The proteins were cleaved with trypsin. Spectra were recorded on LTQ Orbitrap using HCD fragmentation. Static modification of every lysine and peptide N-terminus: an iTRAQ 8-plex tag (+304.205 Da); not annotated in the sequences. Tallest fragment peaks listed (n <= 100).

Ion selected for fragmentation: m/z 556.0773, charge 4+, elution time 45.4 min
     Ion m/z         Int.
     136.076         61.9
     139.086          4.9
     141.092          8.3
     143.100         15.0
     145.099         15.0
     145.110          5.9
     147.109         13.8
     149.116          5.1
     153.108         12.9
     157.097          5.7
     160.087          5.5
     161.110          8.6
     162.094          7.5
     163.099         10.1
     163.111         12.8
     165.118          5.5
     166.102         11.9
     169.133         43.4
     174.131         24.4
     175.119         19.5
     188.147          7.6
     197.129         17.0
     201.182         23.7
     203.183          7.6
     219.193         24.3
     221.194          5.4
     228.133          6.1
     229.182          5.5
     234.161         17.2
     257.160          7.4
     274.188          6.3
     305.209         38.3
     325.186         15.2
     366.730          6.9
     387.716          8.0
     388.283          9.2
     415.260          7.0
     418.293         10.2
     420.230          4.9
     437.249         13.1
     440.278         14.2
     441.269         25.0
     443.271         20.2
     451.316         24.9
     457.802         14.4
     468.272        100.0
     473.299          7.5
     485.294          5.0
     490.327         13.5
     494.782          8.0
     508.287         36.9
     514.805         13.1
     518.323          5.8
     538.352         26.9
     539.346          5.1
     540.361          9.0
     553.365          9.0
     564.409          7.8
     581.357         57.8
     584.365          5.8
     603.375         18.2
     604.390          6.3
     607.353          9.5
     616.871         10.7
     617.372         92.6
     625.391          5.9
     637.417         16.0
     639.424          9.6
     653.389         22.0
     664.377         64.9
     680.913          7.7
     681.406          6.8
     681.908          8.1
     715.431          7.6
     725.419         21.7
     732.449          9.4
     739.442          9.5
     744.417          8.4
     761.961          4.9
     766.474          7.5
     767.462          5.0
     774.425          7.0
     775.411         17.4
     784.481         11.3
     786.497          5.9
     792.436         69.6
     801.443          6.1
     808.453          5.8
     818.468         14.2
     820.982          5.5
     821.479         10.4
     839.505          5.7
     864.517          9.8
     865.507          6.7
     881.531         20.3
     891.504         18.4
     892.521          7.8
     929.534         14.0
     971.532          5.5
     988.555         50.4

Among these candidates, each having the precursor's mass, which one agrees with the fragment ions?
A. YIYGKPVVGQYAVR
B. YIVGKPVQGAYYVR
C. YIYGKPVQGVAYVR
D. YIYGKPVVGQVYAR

C = YIYGKPVQGVAYVR. Match counts for b and y ions: 15 for A, 6 for B, 18 for C and 14 for D.

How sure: almost certain, 99%
Matched peaks:
- y1, 175.119
- y2, 274.188
- y3, 437.249
- y4, 508.287
- y5, 607.353
- y6, 664.377
- y7, 792.436
- y8, 891.504
- y9, 988.555
- y9^2+, 494.782
- y11^2+, 739.442
- y12^2+, 820.982
- b1, 468.272
- b2, 581.357
- b3, 744.417
- b4, 801.443
- b5^2+, 617.372
- b7^2+, 715.431
- y2-NH3, 257.160
- y3-NH3, 420.230
- y7-NH3, 775.411
- y9-NH3, 971.532
- a1, 440.278
- a2, 553.365
- int GV, 157.097
- int PV-CO, 169.133
- int PV, 197.129
- int VQ, 228.133
- int PVQ, 325.186
- int GK, 490.327
- int YGK, 653.389
- int IYGK, 766.474
- immonium Y, 136.076
- y12^2+ 13C, 821.479